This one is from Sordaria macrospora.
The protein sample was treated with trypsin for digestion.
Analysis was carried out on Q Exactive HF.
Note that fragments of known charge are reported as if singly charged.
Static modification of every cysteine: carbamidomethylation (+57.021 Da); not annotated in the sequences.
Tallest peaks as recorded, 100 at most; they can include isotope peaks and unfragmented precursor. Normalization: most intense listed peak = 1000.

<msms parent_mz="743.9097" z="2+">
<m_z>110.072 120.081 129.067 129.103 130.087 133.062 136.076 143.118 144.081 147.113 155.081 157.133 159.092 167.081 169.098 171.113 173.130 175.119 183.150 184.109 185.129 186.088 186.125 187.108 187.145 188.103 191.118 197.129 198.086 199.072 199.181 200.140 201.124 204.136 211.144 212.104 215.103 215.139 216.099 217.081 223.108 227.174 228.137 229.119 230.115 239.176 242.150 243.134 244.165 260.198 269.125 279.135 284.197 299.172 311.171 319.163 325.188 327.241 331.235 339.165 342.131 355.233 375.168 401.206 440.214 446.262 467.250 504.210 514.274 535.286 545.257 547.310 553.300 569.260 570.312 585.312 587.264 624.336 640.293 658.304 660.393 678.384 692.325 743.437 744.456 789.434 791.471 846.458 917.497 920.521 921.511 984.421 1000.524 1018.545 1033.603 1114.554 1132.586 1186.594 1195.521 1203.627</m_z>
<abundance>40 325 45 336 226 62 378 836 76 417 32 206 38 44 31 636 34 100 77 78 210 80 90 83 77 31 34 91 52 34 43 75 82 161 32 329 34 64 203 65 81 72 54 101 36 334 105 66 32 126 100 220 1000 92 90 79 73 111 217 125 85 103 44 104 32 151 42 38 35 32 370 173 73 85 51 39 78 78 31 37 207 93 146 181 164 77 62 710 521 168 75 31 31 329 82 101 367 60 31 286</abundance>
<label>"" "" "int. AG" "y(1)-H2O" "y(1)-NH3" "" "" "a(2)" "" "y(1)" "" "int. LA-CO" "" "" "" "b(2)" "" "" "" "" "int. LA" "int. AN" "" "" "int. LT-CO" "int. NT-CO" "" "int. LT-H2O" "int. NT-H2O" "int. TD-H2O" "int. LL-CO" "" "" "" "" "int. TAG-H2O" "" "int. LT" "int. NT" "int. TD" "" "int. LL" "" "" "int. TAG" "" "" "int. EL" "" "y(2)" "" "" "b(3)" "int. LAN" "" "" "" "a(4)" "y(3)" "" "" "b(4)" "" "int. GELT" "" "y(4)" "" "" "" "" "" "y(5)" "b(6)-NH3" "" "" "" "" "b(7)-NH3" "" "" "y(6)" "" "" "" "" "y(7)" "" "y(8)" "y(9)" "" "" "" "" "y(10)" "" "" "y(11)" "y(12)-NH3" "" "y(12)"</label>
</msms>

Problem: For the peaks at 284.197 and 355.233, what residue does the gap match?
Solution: The observed gap, 71.036, agrees with the residue mass of alanine (A), 71.037.

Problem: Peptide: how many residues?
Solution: The peptide has 15 residues.

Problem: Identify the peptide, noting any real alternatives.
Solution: GLLANTAGELTDAIK (firm, 99%)

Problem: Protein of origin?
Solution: Pyruvate decarboxylase (SMACR_03633, A0A8S9A2M8), residues 321 to 335.

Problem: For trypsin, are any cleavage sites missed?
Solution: The peptide contains none.